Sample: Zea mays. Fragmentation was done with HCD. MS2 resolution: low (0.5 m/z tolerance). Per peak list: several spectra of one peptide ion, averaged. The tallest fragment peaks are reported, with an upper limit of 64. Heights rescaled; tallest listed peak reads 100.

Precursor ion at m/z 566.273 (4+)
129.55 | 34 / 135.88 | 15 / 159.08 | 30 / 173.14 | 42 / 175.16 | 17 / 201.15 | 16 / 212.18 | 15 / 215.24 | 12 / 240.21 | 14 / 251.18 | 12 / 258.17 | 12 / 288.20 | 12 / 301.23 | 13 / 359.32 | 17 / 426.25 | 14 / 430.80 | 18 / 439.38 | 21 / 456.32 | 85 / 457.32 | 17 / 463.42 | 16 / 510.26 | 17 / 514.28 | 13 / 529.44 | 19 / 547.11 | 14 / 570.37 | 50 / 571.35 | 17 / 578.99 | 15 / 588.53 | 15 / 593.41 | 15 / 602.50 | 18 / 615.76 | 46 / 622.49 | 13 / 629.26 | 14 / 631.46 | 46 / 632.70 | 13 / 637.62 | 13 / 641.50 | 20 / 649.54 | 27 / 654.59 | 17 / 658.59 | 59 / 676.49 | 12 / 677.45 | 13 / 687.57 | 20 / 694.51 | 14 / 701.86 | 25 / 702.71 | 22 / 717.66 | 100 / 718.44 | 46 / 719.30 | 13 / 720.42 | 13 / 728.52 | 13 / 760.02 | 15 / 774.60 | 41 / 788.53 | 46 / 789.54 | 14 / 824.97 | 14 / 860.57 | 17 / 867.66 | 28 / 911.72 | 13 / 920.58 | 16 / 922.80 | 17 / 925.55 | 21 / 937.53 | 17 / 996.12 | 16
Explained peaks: 717.66 y12 2+ or y6; 456.32 y4; 570.37 y5; 788.53 y7; 774.60 y13 2+; 867.66 y14 2+; 649.54 y11 2+; 925.55 y8; 529.44 b5; 359.32 y3; 175.16 y1; 571.35 y5 M+1; 457.32 y4 M+1; 937.53 a8; 996.12 y16 2+; 463.42 y8 2+; 789.54 y7 M+1
Proposed peptide: ASIEQWLHNEEHAFNPPSR, 0.99
Modified residues: none; Formula: C100H144N30O31; Bond coverage: 10 of 18; Residues the ladder does not order: A1-I3, E4-Q5, L7-H8, N9-E11, A13-F14, P17-S18